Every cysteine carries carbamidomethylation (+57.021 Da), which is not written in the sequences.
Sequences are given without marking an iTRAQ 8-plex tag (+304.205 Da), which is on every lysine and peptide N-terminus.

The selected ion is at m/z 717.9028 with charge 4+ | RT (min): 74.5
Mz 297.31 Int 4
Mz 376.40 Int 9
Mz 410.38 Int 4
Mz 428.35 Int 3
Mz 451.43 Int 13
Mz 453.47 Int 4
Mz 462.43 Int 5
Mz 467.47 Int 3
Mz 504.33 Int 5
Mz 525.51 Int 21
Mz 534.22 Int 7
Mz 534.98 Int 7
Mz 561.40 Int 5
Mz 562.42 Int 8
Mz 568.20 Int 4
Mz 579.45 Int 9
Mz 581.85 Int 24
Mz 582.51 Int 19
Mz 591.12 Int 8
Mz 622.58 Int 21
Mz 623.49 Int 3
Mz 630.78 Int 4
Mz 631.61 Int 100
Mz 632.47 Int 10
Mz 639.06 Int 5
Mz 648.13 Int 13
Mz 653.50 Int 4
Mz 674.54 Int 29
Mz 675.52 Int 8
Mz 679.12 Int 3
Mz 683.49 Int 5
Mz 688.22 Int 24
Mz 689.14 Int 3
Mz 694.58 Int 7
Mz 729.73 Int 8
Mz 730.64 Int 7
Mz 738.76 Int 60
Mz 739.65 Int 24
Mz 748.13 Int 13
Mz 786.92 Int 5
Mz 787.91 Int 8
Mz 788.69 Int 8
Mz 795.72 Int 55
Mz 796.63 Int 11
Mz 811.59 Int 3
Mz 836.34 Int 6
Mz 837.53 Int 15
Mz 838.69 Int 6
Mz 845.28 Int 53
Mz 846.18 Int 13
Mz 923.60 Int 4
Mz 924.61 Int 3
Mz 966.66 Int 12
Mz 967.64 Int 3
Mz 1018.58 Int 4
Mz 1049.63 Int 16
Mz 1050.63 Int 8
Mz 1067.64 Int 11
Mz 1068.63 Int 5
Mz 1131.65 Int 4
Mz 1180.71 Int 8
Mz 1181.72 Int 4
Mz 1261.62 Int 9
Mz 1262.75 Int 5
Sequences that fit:
1. AQGLYETINVTIPAGIQTDQK (prob. 99%)
PTMs: only the fixed ones; Molecular formula: C113[13C]14H210N32[15N]2O40; Monoisotopic mass: 2867.5854 Da; Precursor mass error: -1.1 ppm; Share of listed intensity explained: 65%; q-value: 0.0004; Measured neutral mass: 2867.582 Da; Order not fixed by the main ion series: P13-I16, Q17-T18
What each peak is:
| m/z | ion |
|---|---|
| 376.40 | b1 |
| 451.43 | y1 |
| 462.43 | y5++ |
| 504.33 | b2 |
| 561.40 | b3 |
| 562.42 | y2-NH3 |
| 579.45 | y2 |
| 631.61 | y9++ |
| 648.13 | b9++ |
| 674.54 | b4 |
| 675.52 | b4 isotope |
| 679.12 | y10-H2O++ |
| 688.22 | y10++ |
| 694.58 | y3 |
| 729.73 | y11-H2O++ |
| 738.76 | y11++ |
| 748.13 | b11++ |
| 787.91 | y12++ |
| 795.72 | b12-H2O++ or y4 |
| 837.53 | b5 |
| 838.69 | b5 isotope |
| 845.28 | y13++ |
| 923.60 | y5 |
| 966.66 | b6 |
| 967.64 | b6 isotope |
| 1049.63 | b7-H2O |
| 1067.64 | b7 |
| 1068.63 | b7 isotope |
| 1180.71 | b8 |
| 1181.72 | b8 isotope |

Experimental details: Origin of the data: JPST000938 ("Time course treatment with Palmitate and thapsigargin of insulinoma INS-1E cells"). The sample comes from Rattus rattus. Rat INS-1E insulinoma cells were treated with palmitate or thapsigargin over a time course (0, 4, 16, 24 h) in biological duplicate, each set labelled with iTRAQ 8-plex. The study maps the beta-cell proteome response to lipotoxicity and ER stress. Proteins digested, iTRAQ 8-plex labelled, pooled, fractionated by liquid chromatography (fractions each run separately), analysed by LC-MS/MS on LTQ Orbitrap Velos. Conditions of this sample: material: INS-1E insulinoma cells; strain: INS-1E. Protease: trypsin. Tandem mass spectra were obtained on LTQ Orbitrap Velos by means of CID fragmentation. Fragment tolerance: 0.5 m/z.